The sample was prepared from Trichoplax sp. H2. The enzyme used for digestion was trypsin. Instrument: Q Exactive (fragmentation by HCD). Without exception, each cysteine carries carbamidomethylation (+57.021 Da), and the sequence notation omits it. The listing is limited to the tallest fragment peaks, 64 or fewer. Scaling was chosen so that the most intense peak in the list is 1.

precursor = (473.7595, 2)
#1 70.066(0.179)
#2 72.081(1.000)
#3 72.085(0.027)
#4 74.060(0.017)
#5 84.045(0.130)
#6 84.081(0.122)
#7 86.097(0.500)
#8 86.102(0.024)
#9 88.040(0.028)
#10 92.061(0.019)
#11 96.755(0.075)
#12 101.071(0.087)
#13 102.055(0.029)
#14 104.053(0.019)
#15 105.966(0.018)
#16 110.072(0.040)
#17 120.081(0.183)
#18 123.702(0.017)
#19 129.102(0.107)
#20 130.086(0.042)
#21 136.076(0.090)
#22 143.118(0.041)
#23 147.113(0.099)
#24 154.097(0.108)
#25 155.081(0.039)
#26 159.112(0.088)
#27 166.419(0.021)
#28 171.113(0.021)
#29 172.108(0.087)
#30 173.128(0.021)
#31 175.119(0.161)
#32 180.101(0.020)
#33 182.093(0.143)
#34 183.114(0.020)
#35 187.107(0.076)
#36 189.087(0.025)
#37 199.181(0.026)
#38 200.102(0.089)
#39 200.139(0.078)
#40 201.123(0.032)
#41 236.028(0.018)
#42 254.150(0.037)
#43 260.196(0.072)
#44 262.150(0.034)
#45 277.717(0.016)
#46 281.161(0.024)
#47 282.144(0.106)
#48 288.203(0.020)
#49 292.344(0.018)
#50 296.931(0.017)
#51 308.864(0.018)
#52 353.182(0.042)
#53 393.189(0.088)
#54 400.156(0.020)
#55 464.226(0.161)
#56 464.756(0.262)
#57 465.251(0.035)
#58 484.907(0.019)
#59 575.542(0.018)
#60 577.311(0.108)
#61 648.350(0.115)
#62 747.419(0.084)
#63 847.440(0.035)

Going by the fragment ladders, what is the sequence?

In neutral form, the 2+ precursor at m/z 473.7595 has a mass of 945.504 Da.

With water plus a proton (19.018) as the starting point, the y ladder from the C-terminus reads:
y1 175.119: +156.101 = R
y2 262.150: +87.031 = S
y3 393.189: +131.039 = M
y4 464.226: +71.037 = A
y5 577.311: +113.085 = L/I
y6 648.350: +71.039 = A
y7 747.419: +99.069 = V
From the last y ion up to MH+: 199.09 = tentatively A + Q, order unknown

Result: [gap 199.09]VALAMSR, incomplete where a mass is shown. L is written for L/I.

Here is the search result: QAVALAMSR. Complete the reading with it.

Gap 199.09 -> QA (199.096)
The peptide's calculated mass is 945.507 Da.

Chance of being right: 99%
Assigned peaks:
175.12 y1
262.15 y2
393.19 y3
464.23 y4
577.31 y5
648.35 y6
747.42 y7
200.10 b2
182.09 b2-18
281.16 b3-18
282.14 b3-17
353.18 b4-17
101.07 a1
172.11 a2
464.76 precursor-18^2
465.25 precursor-17^2
143.12 internal AV-28
171.11 internal AV
72.08 Imm-V
84.05 Imm-Q-17
86.10 Imm-L/I
104.05 Imm-M